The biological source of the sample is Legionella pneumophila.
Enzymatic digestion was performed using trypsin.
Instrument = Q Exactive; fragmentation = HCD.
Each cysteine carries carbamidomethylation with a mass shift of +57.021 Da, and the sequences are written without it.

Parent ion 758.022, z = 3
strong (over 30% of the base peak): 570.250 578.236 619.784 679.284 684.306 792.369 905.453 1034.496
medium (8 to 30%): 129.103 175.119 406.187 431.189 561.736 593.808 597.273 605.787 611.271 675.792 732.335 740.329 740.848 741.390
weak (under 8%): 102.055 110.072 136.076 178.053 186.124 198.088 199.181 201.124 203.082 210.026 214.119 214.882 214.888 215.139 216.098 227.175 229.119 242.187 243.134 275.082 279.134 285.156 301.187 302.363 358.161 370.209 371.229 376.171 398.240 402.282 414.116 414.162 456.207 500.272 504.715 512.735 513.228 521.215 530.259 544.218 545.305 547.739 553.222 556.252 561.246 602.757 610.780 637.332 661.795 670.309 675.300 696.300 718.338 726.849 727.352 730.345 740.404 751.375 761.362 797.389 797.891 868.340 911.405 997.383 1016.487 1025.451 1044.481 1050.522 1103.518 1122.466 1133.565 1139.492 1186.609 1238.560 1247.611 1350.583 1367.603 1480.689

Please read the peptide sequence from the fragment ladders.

From precursor m/z 758.022 and charge 3+, the neutral mass comes to 2271.044 Da.

Beginning at water plus a proton (19.018), read the y ions from the C-terminus:
y1 175.119: +156.101 = R
y3 406.187: +231.068 = a gap (could be A + C(+57.02), in either order)
y4 521.215: +115.028 = D
y5 578.236: +57.021 = G
y6 679.284: +101.048 = T
y7 792.369: +113.085 = L/I
y8 905.453: +113.084 = L/I
y9 1034.496: +129.043 = E
y10 1133.565: +99.069 = V
y11 1247.611: +114.046 = N
Delta mass, final y ion to intact peptide (MH+): 1024.44 = an unassigned stretch

b ladder (N-terminus first), start = proton (1.007):
b2 242.187: +241.180 = a gap (could be K + L/I, in either order)
b3 371.229: +129.042 = E
b4 500.272: +129.043 = E
b5 637.332: +137.060 = H
b6 751.375: +114.043 = N
b7 911.405: +160.030 = C(+57.02)
b8 1025.451: +114.046 = N
b9 1139.492: +114.041 = N
b10 1238.560: +99.068 = V
b11 1367.603: +129.043 = E
b12 1480.689: +113.086 = L/I

From these steps alone: [241.180 Da]EEHNCNNVELLTGD[231.068 Da]R. Each L may be isoleucine.

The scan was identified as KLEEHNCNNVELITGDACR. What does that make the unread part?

Gap 241.180 -> KL (241.179)
Gap 231.068 -> AC(cam) (231.068)
Total: 2271.037 Da calculated, 2271.044 Da from the precursor.

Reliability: confident
Assigned peaks:
| m/z | ion |
|---|---|
| 102.055 | immonium E |
| 110.072 | immonium H |
| 175.119 | y1 |
| 186.124 | internal NV-CO |
| 199.181 | internal LI-CO |
| 201.124 | internal VE-CO |
| 214.119 | internal NV |
| 215.139 | internal IT |
| 227.175 | internal LI |
| 229.119 | internal VE |
| 242.187 | b2 |
| 243.134 | internal LE |
| 275.082 | internal NC |
| 371.229 | b3 |
| 406.187 | y3 |
| 456.207 | b7^2+ |
| 500.272 | b4 |
| 504.715 | b8-NH3^2+ |
| 513.228 | b8^2+ |
| 521.215 | y4 |
| 561.246 | b9-H2O^2+ |
| 561.736 | b9-NH3^2+ |
| 570.250 | b9^2+ |
| 578.236 | y5 |
| 610.780 | b10-H2O^2+ |
| 611.271 | b10-NH3^2+ |
| 619.784 | b10^2+ |
| 637.332 | b5 |
| 675.300 | b11-H2O^2+ |
| 675.792 | b11-NH3^2+ |
| 679.284 | y6 |
| 684.306 | b11^2+ |
| 732.335 | b12-NH3^2+ |
| 740.848 | b12^2+ |
| 751.375 | b6 |
| 792.369 | y7 |
| 797.389 | b13^2+ |
| 797.891 | b13^2+ M+1 |
| 905.453 | y8 |
| 911.405 | b7 |
| 1016.487 | y9-H2O |
| 1025.451 | b8 |
| 1034.496 | y9 |
| 1122.466 | b9-NH3 |
| 1133.565 | y10 |
| 1139.492 | b9 |
| 1238.560 | b10 |
| 1247.611 | y11 |
| 1350.583 | b11-NH3 |
| 1367.603 | b11 |
| 1480.689 | b12 |